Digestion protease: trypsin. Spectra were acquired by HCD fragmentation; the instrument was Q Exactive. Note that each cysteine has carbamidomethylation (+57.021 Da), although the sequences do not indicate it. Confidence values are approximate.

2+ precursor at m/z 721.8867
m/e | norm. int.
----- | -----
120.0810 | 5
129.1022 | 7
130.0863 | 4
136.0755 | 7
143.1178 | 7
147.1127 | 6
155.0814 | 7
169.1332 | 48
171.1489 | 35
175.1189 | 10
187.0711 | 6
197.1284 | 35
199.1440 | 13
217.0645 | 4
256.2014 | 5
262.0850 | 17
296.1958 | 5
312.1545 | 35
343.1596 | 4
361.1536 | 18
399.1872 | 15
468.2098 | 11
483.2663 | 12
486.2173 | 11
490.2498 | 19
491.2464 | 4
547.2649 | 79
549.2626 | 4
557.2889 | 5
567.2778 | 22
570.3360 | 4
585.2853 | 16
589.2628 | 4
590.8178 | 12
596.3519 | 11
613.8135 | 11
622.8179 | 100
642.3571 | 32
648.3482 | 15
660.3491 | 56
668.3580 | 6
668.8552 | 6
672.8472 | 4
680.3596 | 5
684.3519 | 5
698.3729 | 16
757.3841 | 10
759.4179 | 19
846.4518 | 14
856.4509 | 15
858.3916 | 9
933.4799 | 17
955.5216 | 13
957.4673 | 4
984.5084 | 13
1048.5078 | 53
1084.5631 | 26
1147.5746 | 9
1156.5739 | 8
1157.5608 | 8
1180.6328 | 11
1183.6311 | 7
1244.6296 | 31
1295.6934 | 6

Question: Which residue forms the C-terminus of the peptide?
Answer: Arginine, written R.

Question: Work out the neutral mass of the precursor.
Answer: Subtract 1.00728 from the m/z and multiply the result by 2: 1441.759 Da.

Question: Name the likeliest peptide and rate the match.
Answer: VVPVDSSVLGPM[Oxidation]AR
Match probability: 0.99

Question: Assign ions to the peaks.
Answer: 155.08: internal-GP, 169.13: internal-VP-28, 171.15: a2, 175.12: y1, 197.13: internal-VP, 199.14: b2, 296.20: b3, 312.15: internal-PVD, 399.19: internal-PVDS, 483.27: y5-64, 486.22: internal-PVDSS, 547.26: y5, 585.29: internal-PVDSSV, 590.82: y12-64(2+), 596.35: y6-64, 613.81: y12-18(2+), 622.82: y12(2+), 660.35: y6, 684.35: b7, 759.42: y7, 846.45: y8, 933.48: y9, 984.51: y10-64, 1048.51: y10, 1147.57: y11, 1180.63: y12-64, 1244.63: y12
Probably mixed in: M[Oxidation]NVEVVDPAEGIR [z=2] - 262.09: b2, 361.15: b3, 589.26: b5, 642.36: y6, 757.38: y7, 856.45: y8, 955.52: y9, 1084.56: y10, 1183.63: y11